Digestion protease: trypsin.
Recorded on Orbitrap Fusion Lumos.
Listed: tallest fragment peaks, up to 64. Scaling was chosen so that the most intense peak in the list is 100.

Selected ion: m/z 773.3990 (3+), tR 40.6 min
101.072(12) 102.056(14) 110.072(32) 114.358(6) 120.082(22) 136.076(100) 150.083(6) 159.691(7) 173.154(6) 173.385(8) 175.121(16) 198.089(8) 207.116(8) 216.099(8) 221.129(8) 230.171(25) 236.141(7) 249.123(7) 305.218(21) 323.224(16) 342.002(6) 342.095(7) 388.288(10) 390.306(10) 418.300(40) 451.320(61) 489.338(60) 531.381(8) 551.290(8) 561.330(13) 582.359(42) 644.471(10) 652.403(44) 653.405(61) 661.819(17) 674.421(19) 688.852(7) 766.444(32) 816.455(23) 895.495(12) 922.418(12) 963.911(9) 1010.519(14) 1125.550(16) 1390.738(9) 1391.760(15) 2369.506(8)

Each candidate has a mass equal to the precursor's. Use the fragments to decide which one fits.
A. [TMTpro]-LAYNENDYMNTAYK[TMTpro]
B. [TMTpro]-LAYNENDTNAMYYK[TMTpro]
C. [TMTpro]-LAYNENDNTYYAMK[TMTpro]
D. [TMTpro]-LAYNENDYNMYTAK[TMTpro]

The answer is [TMTpro]-LAYNENDNTYYAMK[TMTpro], option C. Matched b and y ions per candidate: 6 for A, 6 for B, 9 for C and 6 for D.

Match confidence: very strong, 98%
What each peak is:
* 136.08 = imm. Y
* 451.32 = y1
* 653.41 = y3
* 489.34 = b2
* 652.40 = b3
* 582.36 = y2
* 418.30 = b1
* 766.44 = b4
* 816.46 = y4
* 305.22 = cleaved tag
* 102.06 = imm. E
* 895.50 = b5
* 390.31 = a1
* 198.09 = internal NT-H2O
* 216.10 = internal NT